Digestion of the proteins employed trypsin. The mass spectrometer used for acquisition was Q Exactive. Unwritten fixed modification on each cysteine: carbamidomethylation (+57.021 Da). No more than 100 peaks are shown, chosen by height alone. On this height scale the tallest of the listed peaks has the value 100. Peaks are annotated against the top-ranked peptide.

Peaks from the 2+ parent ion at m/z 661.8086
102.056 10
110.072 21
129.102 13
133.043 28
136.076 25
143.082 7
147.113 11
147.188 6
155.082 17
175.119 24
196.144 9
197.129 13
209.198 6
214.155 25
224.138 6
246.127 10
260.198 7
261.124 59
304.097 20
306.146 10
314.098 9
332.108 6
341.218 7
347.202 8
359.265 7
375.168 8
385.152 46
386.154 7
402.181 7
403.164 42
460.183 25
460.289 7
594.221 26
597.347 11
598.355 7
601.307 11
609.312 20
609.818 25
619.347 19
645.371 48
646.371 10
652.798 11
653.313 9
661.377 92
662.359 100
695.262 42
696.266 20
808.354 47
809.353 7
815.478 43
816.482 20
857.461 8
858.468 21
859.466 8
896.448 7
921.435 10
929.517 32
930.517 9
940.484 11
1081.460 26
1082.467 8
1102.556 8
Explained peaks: y7 = 808.354, b3-NH3 = 385.152, y6 = 695.262, imm(C(cam)) = 133.043, y9 = 1081.460, y5 = 594.221, a2 = 214.155, y6 13C = 696.266, y1-H2O = 129.102, p-H2O++ = 652.798, y1 = 147.113, y8 = 921.435, y9 13C = 1082.467, int ITC = 375.168, y7 13C = 809.353, b3-NH3 13C = 386.154, b3 = 402.181, b2-H2O = 224.138
Rank 1: QLCIITCGDDK, probability 0.99
Modified residues: only the fixed ones
Theoretical neutral mass: 1321.6006 Da
Precursor mass error: +1.5 ppm
Intensity explained: 28%
Cleavages seen: 6 of 10
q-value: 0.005
Order not fixed by the main ion series: Q1-L2, C7-D10